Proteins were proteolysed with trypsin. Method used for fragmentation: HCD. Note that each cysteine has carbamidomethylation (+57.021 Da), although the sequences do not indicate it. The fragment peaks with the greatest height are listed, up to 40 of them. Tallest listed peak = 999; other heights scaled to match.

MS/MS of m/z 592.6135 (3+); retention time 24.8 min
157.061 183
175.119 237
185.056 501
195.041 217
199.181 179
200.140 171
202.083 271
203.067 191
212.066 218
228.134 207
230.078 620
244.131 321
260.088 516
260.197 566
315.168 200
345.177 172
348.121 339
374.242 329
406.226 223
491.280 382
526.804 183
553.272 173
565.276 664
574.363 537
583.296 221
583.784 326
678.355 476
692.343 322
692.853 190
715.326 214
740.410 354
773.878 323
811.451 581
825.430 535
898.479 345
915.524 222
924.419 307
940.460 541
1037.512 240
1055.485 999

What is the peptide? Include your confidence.
  DNYDESHNNISLNLK - 0.99

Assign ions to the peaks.
202.08  a2+
212.07  b2-H2O+
230.08  b2+
260.20  y2+
315.17  int. NIS
374.24  y3+
526.80  y9++
574.36  y5+
692.34  y12++
773.88  y13++
915.52  y8+

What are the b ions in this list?
b2.

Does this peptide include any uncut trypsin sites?
Missed cleavages: none.

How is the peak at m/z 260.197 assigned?
m/z 260.197 represents y2+, namely the last 2 residues (LK), charge 1+.